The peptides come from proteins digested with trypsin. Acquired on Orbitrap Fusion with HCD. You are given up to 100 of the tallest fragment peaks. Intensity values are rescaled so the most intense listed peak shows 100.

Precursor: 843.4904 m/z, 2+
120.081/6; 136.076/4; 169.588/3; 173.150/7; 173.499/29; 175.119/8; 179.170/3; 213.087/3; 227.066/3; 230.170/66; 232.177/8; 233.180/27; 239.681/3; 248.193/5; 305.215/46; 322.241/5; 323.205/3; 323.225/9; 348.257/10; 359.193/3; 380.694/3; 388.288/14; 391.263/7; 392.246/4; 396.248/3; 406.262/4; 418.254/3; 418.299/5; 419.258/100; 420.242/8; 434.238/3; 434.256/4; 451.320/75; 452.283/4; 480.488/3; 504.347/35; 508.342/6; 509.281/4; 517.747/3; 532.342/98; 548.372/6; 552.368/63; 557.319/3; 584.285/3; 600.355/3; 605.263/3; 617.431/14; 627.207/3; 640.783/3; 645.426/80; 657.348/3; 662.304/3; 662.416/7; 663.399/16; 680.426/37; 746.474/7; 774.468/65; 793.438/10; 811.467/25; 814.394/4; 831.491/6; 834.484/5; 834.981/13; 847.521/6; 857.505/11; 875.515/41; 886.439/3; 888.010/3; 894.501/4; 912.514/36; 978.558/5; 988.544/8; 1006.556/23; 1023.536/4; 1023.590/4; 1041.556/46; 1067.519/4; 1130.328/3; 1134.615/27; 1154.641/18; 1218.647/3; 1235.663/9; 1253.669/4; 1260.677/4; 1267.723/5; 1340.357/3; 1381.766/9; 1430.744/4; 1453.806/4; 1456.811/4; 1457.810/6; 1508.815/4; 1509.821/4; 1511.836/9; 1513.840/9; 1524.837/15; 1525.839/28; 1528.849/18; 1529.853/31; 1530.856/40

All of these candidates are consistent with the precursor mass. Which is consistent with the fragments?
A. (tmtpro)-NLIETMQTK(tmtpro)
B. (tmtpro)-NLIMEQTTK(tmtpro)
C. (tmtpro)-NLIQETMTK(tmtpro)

(tmtpro)-NLIETMQTK(tmtpro), labeled A.

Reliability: 99%
Fragment matches: {"b1": 419.258, "b2": 532.342, "b3": 645.426, "y1": 451.320, "b4": 774.468, "y2": 552.368, "y6": 1041.556, "tag ion": 305.215, "b5": 875.515, "y3": 680.426, "y5": 912.514, "a2": 504.347, "b7": 1134.615, "y4": 811.467, "b6": 1006.556, "y7": 1154.641, "y3-17": 663.399, "a3": 617.431, "prec-17(2+)": 834.981, "b5-18": 857.505, "b8": 1235.663, "b6-18": 988.544, "y3-18": 662.416, "a4": 746.474, "a1": 391.263, "a5": 847.521, "y8": 1267.723, "a6": 978.558, "prec-18(2+)": 834.484, "y5-18": 894.501, "b8-17": 1218.647}